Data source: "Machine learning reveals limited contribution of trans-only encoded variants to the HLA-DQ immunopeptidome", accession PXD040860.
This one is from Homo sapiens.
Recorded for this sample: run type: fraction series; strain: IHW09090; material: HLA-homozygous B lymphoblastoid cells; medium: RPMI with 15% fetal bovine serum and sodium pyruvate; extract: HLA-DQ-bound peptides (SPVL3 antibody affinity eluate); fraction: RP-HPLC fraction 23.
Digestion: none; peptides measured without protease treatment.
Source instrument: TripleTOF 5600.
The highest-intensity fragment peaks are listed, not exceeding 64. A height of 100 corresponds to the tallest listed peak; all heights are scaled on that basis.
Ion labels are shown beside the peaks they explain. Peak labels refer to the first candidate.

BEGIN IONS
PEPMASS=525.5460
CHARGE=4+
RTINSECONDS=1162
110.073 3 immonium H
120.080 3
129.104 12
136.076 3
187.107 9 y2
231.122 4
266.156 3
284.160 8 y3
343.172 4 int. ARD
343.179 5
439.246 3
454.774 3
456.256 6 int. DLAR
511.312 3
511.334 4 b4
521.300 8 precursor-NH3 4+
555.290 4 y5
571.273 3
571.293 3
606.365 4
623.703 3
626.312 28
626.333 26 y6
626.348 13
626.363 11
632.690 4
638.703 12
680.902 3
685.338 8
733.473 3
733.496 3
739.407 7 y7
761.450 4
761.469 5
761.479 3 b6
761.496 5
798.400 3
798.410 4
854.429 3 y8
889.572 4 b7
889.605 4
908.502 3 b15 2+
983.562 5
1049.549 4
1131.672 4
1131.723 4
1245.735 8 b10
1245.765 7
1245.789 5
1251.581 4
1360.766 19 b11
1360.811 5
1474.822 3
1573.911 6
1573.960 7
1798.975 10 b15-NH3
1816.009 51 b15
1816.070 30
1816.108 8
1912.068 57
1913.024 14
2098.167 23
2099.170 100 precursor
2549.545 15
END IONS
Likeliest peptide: [Acetyl]-ALKRIHKELNDLARDPPA
How sure: 99%
Elemental formula: C92H155N29O27
Calculated mass: 2098.1647 Da
Precursor error: -4.7 ppm
Intensity explained: 43%
Bond coverage: 9 of 17
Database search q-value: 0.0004
Source protein: Ubiquitin-conjugating enzyme E2 D2 (UBE2D2, P62837)
Location: 2-19
Order not shown by the fragments: A1-R4, I5-H6, E8-N10, R14-D15, P17-A18